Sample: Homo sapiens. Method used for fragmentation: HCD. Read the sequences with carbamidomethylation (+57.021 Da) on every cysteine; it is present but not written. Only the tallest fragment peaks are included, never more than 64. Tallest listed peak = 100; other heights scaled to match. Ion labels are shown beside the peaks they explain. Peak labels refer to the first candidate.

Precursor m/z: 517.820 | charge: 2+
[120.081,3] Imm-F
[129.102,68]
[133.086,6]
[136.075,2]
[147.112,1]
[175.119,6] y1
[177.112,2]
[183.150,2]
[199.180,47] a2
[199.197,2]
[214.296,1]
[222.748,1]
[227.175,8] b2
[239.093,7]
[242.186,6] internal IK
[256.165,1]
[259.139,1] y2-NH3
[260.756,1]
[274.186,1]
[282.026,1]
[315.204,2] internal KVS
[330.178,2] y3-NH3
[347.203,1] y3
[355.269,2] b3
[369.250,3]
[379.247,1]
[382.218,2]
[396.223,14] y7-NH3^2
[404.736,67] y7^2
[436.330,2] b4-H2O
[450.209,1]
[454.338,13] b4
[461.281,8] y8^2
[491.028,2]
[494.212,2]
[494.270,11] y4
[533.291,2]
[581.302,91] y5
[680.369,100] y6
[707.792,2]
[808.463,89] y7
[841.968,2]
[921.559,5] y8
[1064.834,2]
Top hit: IIKVSFATR [0.99]
Modified residues: none; Monoisotopic mass: 1033.6284 Da; Bonds covered: 7 of 8; From protein: TATA-binding protein-associated factor 2N (TAF15, Q92804); Taxon: Homo sapiens